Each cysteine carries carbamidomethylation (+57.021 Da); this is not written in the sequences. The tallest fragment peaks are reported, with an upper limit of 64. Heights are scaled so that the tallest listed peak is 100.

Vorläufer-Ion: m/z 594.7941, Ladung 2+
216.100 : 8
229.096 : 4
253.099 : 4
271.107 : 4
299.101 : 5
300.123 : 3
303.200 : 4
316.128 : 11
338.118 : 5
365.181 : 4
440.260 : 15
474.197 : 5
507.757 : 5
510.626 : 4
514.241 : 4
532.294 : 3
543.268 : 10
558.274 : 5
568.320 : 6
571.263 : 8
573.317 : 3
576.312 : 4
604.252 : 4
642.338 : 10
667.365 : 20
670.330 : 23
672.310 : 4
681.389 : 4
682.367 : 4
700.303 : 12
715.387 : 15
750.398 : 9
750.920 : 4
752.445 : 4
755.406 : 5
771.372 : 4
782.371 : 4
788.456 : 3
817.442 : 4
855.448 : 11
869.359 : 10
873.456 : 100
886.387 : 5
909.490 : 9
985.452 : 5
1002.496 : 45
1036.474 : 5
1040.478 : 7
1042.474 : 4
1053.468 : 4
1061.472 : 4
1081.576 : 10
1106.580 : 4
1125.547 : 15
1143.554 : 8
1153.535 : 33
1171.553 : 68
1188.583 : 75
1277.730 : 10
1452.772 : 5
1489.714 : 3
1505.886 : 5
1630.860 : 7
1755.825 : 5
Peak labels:
* 303.200 = y3
* 440.260 = y4
* 568.320 = y5
* 715.387 = y6
* 873.456 = y8
* 1002.496 = y9
* 316.128 = b2
* 474.197 = b4
* 886.387 = b7
* 985.452 = b8
* 1042.474 = b9
* 855.448 = y8-H2O
* 869.359 = b7-NH3
* 1188.583 = prec
* 514.241 = internal TFQH
Call: WEGTFQHVGK, 99%
PTMs: none; Chemical formula: C55H77N15O15; Theoretical neutral mass: 1187.5724 Da; Intensity explained: 44%; Bonds covered: 8 of 9; Organism: Mus musculus; Observed mass: 1187.574 Da

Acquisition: The sample originates from Mus musculus. Sample details: treatment: proximity-dependent biotinylation of Lima1 interactors; extract: anti-biotin antibody enrichment of biotinylated peptides. Protein cleavage by trypsin. Instrument = timsTOF Pro. Charge deconvolution was applied to those fragments whose charge was readable.